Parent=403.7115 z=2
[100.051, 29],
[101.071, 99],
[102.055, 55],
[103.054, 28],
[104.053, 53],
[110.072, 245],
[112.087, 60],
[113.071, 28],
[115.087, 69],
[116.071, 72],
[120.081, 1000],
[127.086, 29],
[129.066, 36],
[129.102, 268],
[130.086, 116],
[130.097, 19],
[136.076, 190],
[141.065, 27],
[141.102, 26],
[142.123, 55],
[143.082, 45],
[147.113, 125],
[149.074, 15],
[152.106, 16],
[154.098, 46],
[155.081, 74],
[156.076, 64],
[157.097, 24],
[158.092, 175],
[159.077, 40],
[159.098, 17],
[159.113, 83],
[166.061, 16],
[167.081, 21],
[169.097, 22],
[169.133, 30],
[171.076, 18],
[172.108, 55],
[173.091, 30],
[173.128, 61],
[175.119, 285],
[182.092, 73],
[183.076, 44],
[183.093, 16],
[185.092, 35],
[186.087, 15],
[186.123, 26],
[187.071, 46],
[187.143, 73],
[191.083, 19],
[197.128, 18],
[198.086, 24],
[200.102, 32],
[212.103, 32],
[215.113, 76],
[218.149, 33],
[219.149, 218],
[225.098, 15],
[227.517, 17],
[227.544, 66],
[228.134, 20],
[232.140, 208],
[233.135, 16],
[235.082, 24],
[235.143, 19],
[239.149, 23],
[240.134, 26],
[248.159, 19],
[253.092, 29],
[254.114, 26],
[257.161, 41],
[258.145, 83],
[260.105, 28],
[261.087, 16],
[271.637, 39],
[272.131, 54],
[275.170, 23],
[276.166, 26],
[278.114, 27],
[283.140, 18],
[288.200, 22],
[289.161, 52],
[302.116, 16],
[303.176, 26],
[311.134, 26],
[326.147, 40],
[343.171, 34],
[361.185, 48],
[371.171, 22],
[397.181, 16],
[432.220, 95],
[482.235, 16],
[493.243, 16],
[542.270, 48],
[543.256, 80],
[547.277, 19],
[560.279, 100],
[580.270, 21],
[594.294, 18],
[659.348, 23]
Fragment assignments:
y1	175.12
y2	232.14
y3	361.19
y4	432.22
y5	560.28
y6	659.35
y1-NH3	158.09
y2-NH3	215.11
y3-H2O	343.17
y5-H2O	542.27
y5-NH3	543.26
y5-H2O²⁺	271.64
y5-NH3²⁺	272.13
a2	219.15
internal EG-CO	159.08
internal QA-CO	172.11
internal EG	187.07
internal QA	200.10
internal VQ	228.13
imm. Q	101.07
imm. E	102.06
imm. R-NH3	112.09
imm. F	120.08
Likeliest peptide: FVQAEGR, very strong
PTMs: none
Precursor mass error: +0.2 ppm
Intensity explained: 47%
Bond coverage: 6 of 6
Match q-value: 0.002
Species: Homo sapiens
Measured neutral mass: 805.408 Da

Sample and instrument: Taxon: Homo sapiens. Sample conditions: strain: HEK293T; material: whole-cell lysate; extract: none (whole-cell digest); pool: Control-PEROXO and HA-PEROXO cells combined, high pH fractionated. Protease: trypsin. Spectra from Q Exactive HF-X.